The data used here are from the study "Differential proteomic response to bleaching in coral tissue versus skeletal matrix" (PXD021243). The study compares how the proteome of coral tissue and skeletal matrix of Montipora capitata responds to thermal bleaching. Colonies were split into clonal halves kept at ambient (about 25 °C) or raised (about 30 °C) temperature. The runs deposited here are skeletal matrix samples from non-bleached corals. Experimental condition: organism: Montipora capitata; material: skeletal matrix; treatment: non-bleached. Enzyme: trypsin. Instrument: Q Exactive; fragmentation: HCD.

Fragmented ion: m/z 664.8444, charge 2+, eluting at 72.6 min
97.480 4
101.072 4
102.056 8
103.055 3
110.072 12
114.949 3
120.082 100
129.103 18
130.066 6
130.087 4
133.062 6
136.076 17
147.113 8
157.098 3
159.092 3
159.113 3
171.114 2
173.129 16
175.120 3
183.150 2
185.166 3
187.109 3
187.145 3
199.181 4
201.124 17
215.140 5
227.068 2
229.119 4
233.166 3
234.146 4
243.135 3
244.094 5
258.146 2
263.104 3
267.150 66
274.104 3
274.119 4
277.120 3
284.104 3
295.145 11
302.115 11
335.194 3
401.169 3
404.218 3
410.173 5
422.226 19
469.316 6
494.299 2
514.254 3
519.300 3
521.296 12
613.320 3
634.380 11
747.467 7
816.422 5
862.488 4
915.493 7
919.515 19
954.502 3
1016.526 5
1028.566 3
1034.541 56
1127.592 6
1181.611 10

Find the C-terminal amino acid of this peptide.
That is lysine (K).

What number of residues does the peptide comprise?
It has 12 residues.

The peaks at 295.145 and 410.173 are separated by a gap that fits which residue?
A gap of 115.028 fits aspartate (D), residue mass 115.027.

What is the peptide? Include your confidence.
FFDGDLLVSTSK
Certainty: 0.99

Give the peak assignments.
120.082: imm. F, 267.150: a2, 1034.541: y10, 422.226: y4, 919.515: y9, 129.103: y1-H2O, 201.124: int DL-CO, 521.296: y5, 634.380: y6, 295.145: b2, 1181.611: y11, 147.113: y1, 747.467: y7, 410.173: b3, 1016.526: y10-H2O, 229.119: int DL, 130.087: y1-NH3, 862.488: y8, 234.146: y2, 401.169: int DGDL, 187.109: int VS, 335.194: y3, 263.104: int FD, 404.218: y4-H2O, 159.113: int VS-CO

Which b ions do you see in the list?
b2 and b3.

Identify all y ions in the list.
y1, y2, y3, y4, y5, y6, y7, y8, y9, y10 and y11.

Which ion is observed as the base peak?
The peak at m/z 120.082 is assigned to imm. F, which represents the immonium ion of phenylalanine.